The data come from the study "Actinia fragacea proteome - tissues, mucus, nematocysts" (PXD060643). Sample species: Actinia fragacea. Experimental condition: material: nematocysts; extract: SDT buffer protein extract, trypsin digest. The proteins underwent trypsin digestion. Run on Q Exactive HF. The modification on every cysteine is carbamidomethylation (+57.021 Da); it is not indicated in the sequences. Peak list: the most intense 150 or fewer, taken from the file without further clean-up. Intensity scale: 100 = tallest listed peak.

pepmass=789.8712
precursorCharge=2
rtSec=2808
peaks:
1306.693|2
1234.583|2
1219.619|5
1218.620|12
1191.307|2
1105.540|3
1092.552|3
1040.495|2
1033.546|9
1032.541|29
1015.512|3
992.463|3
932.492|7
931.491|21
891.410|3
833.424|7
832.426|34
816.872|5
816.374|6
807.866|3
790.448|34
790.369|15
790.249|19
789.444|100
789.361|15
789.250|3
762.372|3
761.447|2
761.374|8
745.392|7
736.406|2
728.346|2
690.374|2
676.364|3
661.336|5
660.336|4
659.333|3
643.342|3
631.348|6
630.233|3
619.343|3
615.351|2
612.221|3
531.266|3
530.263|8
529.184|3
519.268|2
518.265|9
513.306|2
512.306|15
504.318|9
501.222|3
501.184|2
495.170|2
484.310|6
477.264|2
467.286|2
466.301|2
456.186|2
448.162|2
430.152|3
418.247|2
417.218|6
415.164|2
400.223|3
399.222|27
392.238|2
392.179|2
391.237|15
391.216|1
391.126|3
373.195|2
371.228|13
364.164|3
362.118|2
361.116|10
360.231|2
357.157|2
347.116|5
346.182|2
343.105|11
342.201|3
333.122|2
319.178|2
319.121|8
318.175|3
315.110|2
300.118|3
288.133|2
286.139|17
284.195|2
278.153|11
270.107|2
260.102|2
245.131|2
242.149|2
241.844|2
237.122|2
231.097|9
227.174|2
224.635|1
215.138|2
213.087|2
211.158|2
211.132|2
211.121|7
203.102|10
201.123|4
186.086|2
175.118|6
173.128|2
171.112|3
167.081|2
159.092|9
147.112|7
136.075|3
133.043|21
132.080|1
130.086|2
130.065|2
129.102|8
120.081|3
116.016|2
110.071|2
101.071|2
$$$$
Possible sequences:
#1 EACWTVSNITAGNR: 99%
Modified residues: only the fixed ones
Elemental formula: C65H103N21O23S
Calculated monoisotopic mass: 1577.7256 Da
Share of listed intensity explained: 29%
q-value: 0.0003
Source protein: Importin subunit alpha (LOC116302292, A0A6P8IKF9)
Position in protein: 344-357
Observed mass: 1577.728 Da
Residues whose order the peaks leave open: E1-C3, G12-N13
Fragment assignments: y_1 (175.118); y_3 (346.182); y_4 (417.218); y_5 (518.265); y_6 (631.348); y_7 (745.392); y_8 (832.426); y_9 (931.491); y_10 (1032.541); y_11 (1218.620); b_3 (361.116); y_10-NH3 (1015.512); b_3-H2O (343.105); b_4-H2O (529.184); b_5-H2O (630.233); a_3 (333.122); int. CWT-H2O (430.152); int. CWT (448.162); immonium C(cam) (133.043); immonium W (159.092); b_3 isotope (362.118); y_5 isotope (519.268); y_8 isotope (833.424); y_9 isotope (932.492); y_10 isotope (1033.546); y_11 isotope (1219.619)